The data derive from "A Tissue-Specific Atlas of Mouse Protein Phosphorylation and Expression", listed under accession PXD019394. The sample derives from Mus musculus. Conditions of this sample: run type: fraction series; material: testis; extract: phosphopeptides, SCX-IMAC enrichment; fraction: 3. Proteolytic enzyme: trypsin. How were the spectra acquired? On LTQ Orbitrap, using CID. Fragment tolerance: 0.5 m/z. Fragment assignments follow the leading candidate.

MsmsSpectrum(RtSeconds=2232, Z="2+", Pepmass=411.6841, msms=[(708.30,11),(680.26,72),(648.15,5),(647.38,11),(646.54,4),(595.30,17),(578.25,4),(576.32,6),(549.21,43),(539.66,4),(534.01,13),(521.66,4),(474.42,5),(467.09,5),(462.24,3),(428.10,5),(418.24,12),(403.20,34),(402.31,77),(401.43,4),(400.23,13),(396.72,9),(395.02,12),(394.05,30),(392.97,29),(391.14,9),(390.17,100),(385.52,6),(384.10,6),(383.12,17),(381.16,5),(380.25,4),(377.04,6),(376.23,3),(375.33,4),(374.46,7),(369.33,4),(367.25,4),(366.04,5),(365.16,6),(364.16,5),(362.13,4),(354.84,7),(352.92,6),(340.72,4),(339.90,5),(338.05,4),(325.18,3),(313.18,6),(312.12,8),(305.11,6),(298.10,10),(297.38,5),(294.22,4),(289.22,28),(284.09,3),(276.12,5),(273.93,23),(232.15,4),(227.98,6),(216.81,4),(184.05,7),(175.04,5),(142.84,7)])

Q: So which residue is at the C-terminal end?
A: Arginine [R].

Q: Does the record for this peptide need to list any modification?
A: Yes. Mods: carbamylation on the N-terminus.

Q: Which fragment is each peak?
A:
m/z 402.31: precursor-H2O++
m/z 680.26: y6+
m/z 549.21: y5+
m/z 289.22: y3+
m/z 273.93: b2+
m/z 534.01: b4+
m/z 400.23: y4-H2O+
m/z 418.24: y4+
m/z 377.04: a3+
m/z 175.04: y1+
m/z 401.43: y4-H2O+ iso1
m/z 232.15: y2+

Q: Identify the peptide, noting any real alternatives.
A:
  (+43.01)-VMMEGGR | 0.85
  none of these | 0.15

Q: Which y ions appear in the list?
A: y1, y2, y3, y4, y5 and y6.

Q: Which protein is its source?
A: Polyadenylate-binding protein 1 (Pabpc1, P29341), residues 325 to 331.

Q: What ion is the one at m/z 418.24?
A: Assignment for m/z 418.24: y4+, i.e. the last 4 residues (EGGR), charge 1+.